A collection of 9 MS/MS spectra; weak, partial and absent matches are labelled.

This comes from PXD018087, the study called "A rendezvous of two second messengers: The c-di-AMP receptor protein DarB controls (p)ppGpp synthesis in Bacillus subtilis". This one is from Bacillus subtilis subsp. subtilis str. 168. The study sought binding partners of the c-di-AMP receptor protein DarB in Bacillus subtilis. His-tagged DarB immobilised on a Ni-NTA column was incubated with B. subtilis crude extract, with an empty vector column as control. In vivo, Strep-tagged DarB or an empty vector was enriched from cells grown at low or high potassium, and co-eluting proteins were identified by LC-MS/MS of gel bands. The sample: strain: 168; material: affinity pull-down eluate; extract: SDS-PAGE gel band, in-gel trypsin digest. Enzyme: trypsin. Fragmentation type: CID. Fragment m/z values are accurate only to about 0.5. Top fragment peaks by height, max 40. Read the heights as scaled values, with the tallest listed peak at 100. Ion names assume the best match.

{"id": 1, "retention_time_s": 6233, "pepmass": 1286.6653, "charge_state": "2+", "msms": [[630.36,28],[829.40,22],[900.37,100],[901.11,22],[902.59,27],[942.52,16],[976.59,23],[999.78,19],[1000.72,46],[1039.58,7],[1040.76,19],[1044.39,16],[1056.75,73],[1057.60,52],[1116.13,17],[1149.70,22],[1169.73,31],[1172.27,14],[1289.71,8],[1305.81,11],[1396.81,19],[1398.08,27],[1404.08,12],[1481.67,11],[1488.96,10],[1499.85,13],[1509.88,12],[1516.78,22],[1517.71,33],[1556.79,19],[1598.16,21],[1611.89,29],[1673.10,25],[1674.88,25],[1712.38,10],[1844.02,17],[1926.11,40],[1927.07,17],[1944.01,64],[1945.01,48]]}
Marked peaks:
ion	m/z
y6	630.36
y9 +GNV	900.37
y10 +V	999.78
y11 +G	1056.75
y12 +I	1169.73
y14 +NI	1396.81
y15 +L	1509.88
b9	976.59
b14	1516.78
b16 +GV	1673.10
b18 +GN	1844.02
y11-NH3	1039.58
b14-NH3	1499.85
b15-NH3	1556.79
b19-NH3	1926.11
y11 isotope	1057.60
b19-NH3 isotope	1927.07
Match: VIVGEM(ox)TDDSLNIIGVGNVPSEGLK [90%]
Error: +2.3 ppm; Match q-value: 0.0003; Observed mass: 2571.316 Da

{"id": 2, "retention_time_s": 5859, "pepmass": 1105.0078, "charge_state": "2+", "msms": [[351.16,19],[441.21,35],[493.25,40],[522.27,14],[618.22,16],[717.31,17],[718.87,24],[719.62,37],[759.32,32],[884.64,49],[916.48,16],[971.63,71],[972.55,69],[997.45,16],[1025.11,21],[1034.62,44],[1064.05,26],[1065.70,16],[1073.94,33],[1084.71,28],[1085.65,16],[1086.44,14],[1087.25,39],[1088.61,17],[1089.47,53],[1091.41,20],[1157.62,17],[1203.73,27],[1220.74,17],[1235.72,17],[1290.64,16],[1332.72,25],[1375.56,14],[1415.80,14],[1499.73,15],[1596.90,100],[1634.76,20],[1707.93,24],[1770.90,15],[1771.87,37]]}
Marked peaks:
ion	m/z
y3 +FGK	351.16
y5 +AA	493.25
y8 +FED	884.64
y9 +S	971.63
y10 +L	1084.71
y12 +M(ox)T	1332.72
y14 +YT	1596.90
y13-H2O	1415.80
y15-NH3	1707.93
b11-H2O	1220.74
b16-NH3	1770.90
y10 isotope	1085.65
Match: QGADLQYTM(ox)TLSFEDAAFGK [90%]
Error: -1.6 ppm; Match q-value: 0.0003; Observed mass: 2208.001 Da

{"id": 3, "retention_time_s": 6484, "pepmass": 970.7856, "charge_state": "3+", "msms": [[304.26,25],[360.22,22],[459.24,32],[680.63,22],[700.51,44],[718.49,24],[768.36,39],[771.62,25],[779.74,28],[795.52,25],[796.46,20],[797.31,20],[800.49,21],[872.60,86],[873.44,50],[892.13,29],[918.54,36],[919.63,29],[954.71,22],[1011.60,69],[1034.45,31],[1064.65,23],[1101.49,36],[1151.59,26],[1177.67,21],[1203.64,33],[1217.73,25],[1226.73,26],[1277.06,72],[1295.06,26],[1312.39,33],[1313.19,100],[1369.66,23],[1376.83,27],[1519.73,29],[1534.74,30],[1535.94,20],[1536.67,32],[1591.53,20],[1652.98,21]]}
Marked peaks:
ion	m/z
y3 +ANR	360.22
y4 +V	459.24
y6 +LQ	700.51
y7 +A	771.62
y8 +T	872.60
y13	1376.83
b12 2+	718.49
b13 +V	1534.74
b22 2+	1226.73
y16-H2O 2+	800.49
b17-H2O 2+	954.71
b22-H2O 2+	1217.73
y8 isotope	873.44
Match: FNFSNEEDM(ox)YAAVGYNGITALQVANR [90%]
Error: +2.0 ppm; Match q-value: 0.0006; Observed mass: 2909.335 Da

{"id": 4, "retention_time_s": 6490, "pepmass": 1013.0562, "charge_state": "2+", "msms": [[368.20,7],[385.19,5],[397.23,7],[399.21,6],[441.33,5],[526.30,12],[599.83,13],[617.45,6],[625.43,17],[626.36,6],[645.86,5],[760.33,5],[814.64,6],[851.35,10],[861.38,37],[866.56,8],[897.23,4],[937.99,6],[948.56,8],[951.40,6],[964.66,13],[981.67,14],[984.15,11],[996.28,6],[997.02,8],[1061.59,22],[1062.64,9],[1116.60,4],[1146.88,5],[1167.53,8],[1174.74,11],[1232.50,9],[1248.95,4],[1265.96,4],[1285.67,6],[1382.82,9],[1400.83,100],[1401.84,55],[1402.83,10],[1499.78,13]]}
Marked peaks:
ion	m/z
y6	760.33
y7 +T	861.38
y9 +SL	1061.59
y10 +I	1174.74
y12 +PE	1400.83
y13 +V	1499.78
y17 2+	948.56
b5	526.30
b6 +V	625.43
b8 +PE	851.35
b9 +I	964.66
b12 +SLT	1265.96
y11-H2O	1285.67
y12-H2O	1382.82
b11-H2O	1146.88
a4	385.19
b6 isotope	626.36
y9 isotope	1062.64
y12 isotope	1401.84
Match: EAIVLVPEISLTPQM(ox)VNR [90%]
Error: +0.1 ppm; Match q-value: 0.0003; Observed mass: 2024.098 Da

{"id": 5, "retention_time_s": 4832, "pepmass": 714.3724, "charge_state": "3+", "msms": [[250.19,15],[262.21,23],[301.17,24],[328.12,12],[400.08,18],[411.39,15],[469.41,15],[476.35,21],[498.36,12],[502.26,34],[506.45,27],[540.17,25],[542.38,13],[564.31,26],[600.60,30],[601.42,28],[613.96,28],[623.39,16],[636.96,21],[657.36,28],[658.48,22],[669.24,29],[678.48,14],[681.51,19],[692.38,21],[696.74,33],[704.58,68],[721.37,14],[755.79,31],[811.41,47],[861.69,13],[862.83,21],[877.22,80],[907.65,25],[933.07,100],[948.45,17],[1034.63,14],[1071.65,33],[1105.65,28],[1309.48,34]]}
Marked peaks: no ion series assigned
Match: none found
Observed mass: 2140.095 Da

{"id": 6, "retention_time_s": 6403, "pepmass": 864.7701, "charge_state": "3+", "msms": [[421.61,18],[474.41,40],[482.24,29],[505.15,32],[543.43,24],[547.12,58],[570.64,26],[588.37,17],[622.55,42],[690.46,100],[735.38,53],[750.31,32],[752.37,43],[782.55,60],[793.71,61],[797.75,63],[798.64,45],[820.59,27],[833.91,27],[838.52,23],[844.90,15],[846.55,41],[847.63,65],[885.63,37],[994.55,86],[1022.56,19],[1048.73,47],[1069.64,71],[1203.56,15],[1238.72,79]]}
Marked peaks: no ion series assigned
Match: no peptide assigned
Observed mass: 2591.288 Da

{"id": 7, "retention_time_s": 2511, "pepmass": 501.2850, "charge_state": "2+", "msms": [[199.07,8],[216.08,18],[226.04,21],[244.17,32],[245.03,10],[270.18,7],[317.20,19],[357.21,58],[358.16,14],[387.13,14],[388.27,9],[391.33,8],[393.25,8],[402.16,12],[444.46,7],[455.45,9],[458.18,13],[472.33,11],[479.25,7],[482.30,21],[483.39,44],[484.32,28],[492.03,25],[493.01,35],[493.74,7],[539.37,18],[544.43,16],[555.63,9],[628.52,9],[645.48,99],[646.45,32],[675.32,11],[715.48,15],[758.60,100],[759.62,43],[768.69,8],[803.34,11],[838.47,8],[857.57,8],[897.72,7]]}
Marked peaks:
ion	m/z
y3 +GLK	317.20
y5 +VQ	544.43
y6 +T	645.48
y7 +I	758.60
y8 2+ +E	444.46
b2 +NE	244.17
b3 +I	357.21
b4 +T	458.18
b5-H2O	539.37
b8-NH3	838.47
a2	216.08
b3 isotope	358.16
y6 isotope	646.45
y7 isotope	759.62
Match: NEITVQGLK [90%]
Error: +0.1 ppm; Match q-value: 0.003; Observed mass: 1000.555 Da

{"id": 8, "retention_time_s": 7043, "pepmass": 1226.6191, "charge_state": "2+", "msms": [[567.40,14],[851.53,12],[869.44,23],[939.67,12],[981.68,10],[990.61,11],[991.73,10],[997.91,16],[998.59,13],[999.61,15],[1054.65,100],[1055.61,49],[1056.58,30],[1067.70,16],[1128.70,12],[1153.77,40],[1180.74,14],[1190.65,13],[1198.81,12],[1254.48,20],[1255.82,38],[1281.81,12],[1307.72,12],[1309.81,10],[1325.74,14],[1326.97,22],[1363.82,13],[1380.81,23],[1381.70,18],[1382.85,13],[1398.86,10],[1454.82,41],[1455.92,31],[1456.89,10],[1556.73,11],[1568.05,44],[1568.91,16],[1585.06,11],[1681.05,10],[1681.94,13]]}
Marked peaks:
ion	m/z
y7	869.44
y9 +GQ	1054.65
y10 +V	1153.77
y12 +AT	1325.74
y13 +E	1454.82
y14 +L	1568.05
y15 +L	1681.05
b9	998.59
b11 +EA	1198.81
b13 +TV	1398.86
y7-H2O	851.53
y12-H2O	1307.72
b9-NH3	981.68
b11-H2O	1180.74
b12-H2O	1281.81
b13-H2O	1380.81
y9 isotope	1055.61
b13-H2O isotope	1381.70
y14 isotope	1568.91
Match: ISLQSDQLLEATVGQFM(ox)IEADK [90%]
Error: +1.4 ppm; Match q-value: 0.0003; Observed mass: 2451.224 Da

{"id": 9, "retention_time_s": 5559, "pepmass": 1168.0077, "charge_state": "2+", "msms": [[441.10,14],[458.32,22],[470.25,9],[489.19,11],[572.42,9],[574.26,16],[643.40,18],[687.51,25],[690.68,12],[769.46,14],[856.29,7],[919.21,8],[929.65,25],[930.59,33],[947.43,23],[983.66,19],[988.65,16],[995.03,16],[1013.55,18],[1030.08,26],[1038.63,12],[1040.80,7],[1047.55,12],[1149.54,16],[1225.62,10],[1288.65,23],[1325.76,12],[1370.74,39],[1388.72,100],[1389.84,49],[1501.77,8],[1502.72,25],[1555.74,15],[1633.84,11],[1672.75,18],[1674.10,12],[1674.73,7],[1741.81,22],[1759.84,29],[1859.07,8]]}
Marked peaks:
ion	m/z
y5	643.40
y8 +QEM(ox)	1047.55
y11 +PDE	1388.72
y12 +L	1501.77
y14 +GN	1672.75
y15 +S	1759.84
y16 +V	1859.07
y18 2+ +AE	1030.08
b9	947.43
b12 +PDE	1288.65
y15-H2O	1741.81
b15-H2O	1674.73
y11 isotope	1389.84
Match: EFAEVSGNLPDEQEM(ox)SFFDK [90%]
Error: +0.4 ppm; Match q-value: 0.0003; Observed mass: 2334.001 Da